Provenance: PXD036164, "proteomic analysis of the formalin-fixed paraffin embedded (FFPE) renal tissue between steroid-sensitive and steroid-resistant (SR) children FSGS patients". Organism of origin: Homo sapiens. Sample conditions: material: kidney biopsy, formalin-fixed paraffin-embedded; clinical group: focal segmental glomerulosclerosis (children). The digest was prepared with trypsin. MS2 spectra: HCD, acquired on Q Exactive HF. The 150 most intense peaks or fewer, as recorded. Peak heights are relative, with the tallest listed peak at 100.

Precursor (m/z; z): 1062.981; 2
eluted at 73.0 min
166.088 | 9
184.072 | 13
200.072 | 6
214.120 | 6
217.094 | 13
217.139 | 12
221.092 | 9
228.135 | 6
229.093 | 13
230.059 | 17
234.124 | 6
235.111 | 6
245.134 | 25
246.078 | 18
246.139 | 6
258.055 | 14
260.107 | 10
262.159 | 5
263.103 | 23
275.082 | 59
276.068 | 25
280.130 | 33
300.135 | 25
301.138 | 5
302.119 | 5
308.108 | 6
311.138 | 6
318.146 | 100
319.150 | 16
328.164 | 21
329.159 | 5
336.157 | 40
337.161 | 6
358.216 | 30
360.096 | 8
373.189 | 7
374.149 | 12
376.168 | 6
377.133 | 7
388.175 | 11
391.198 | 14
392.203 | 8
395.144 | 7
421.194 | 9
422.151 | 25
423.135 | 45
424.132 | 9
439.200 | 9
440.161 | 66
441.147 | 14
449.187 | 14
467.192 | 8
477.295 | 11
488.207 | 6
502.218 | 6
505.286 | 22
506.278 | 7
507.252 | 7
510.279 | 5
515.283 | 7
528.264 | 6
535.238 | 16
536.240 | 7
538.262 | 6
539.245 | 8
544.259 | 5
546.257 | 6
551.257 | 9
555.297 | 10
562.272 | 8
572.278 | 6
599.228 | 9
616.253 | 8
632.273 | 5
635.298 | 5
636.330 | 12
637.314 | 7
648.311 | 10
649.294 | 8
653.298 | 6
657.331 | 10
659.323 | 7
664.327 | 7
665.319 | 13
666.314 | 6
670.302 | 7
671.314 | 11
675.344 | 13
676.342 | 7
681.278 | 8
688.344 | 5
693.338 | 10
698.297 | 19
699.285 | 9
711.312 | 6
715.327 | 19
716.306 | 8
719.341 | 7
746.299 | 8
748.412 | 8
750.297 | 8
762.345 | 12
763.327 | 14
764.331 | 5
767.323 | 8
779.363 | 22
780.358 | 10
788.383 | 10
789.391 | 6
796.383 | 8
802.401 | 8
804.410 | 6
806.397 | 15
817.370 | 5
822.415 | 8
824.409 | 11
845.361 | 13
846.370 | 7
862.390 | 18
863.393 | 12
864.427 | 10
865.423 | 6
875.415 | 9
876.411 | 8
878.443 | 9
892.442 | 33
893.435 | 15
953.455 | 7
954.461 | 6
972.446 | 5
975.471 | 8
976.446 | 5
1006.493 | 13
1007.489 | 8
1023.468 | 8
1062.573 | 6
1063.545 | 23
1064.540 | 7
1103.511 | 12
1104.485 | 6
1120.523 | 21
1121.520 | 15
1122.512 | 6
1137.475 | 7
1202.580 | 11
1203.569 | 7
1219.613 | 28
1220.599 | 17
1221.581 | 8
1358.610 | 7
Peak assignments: 318.15 b3-H2O | 440.16 y3 | 423.14 y3-NH3 | 336.16 b3 | 280.13 y2 | 358.22 PFL internal | 422.15 y3-H2O | 263.10 y2-NH3 | 505.29 PFLF internal | 779.36 PFLFC(+57.02)N internal | 328.16 NNV internal | 535.24 LFC(+57.02)N internal | 319.15 b3-H2O isotope | 806.40 b7-H2O | 449.19 b4-H2O | 217.09 b2-H2O | 665.32 PFLFC(+57.02) internal | 374.15 NVC(+57.02) internal | 824.41 b7 | 166.09 y1 | 439.20 a4 | 421.19 LFC(+57.02) internal | 767.32 y6 | 750.30 y6-NH3 | 467.19 b4 | 953.46 b8-H2O | 1358.61 b11 | 536.24 LFC(+57.02)N internal isotope | 954.46 b8-H2O isotope | 376.17 MPF internal | 235.11 b2 | 337.16 b3 isotope | 711.31 b6
Rank 1: FSTMPFLFC(+57.02)NINNVC(+57.02)NF
Match probability: 0.90
PTMs: carbamidomethylation on C9 and carbamidomethylation on C15 | Molecular formula: C96H137N23O26S3 | Intensity explained: 35% | Cleavages seen: 9 of 16 | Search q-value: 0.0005 | Neutral mass: 2123.947 Da | Residues whose order the peaks leave open: F1-S2, P5-F6, F8-I11, N12-V14